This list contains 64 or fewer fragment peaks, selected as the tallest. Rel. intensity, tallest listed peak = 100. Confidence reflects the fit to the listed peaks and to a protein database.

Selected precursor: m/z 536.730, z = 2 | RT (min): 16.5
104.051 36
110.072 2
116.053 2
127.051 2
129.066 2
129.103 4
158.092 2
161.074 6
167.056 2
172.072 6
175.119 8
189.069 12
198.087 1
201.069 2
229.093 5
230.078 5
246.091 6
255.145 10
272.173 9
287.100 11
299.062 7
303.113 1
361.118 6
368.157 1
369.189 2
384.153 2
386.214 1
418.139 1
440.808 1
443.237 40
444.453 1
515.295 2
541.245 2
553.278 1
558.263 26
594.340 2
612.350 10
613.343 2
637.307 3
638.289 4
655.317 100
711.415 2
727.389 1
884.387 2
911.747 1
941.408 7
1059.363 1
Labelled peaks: 655.317 [y6+], 443.237 [y4+], 104.051 [immonium M], 558.263 [y5+], 189.069 [b2+], 287.100 [int N[Deamidated]GN], 255.145 [y2-NH3+], 272.173 [y2+], 175.119 [y1+], 941.408 [y10+], 246.091 [b3+], 161.074 [a2+], 172.072 [int GN], 230.078 [int GGD], 638.289 [y6-NH3+], 384.153 [int PN[Deamidated]GN], 884.387 [y9+], 369.189 [y3-NH3+], 158.092 [y1-NH3+], 418.139 [b5+], 386.214 [y3+], 303.113 [b4+]
Call: MGGGDPN[Deamidated]GNPR
Reliability: almost certain
Matched intensity: 82%
Protein: Probable transcriptional regulatory protein HMPREF9195_01313 (HMPREF9195_01313, A0AA87TEU5)
Position in protein: 38-48
Precursor neutral mass: 1071.445 Da
Order not fixed by the main ion series: none

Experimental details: Conditions of this sample: material: cell pellet. The digesting enzyme was trypsin. Note that the instrument was Q Exactive.